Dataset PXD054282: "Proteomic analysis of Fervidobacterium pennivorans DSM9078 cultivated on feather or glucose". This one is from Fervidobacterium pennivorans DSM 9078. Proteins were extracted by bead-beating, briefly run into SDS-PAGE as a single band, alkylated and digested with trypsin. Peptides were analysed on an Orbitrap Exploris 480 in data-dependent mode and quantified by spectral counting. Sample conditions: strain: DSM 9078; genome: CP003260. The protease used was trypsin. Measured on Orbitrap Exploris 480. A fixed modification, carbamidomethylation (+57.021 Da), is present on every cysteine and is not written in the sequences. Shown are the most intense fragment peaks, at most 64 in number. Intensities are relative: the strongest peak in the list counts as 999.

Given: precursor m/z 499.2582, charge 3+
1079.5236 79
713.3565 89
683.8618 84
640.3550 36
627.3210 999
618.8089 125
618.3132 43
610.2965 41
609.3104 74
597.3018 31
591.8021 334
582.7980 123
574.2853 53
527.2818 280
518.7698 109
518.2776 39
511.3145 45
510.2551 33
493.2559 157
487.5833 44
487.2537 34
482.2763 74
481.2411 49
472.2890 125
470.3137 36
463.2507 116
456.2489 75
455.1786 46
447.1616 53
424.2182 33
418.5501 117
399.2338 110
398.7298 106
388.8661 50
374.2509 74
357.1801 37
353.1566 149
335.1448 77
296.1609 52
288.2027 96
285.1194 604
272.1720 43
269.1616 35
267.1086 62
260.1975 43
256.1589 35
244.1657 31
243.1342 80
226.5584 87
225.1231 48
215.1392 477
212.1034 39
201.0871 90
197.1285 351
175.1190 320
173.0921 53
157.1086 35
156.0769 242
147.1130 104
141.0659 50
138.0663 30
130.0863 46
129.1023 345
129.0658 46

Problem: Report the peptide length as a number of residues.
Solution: Length: 12 residues.

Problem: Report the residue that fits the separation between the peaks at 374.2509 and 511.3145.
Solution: That is a gap of 137.0636, so it matches histidine (H) (residue mass 137.0589).

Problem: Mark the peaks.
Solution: 175.1190 is y1, 374.2509 is y3, 511.3145 is y4, 256.1589 is y4(2+), 640.3550 is y5, 398.7298 is y6(2+), 463.2507 is y7(2+), 527.2818 is y8(2+), 591.8021 is y9(2+), 627.3210 is y10(2+), 418.5501 is y10(3+), 683.8618 is y11(2+), 243.1342 is b2, 157.1086 is y1-H2O, 518.2776 is y8-H2O(2+), 518.7698 is y8-NH3(2+), 582.7980 is y9-H2O(2+), 618.3132 is y10-H2O(2+), 618.8089 is y10-NH3(2+), 225.1231 is b2-H2O, 296.1609 is b3-H2O, 215.1392 is a2, 493.2559 is precursor-H2O(3+), 173.0921 is internal AE-CO, 201.0871 is internal AE, 267.1086 is internal EH

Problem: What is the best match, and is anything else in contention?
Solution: ELAEQEREHAKR
P(correct): 0.99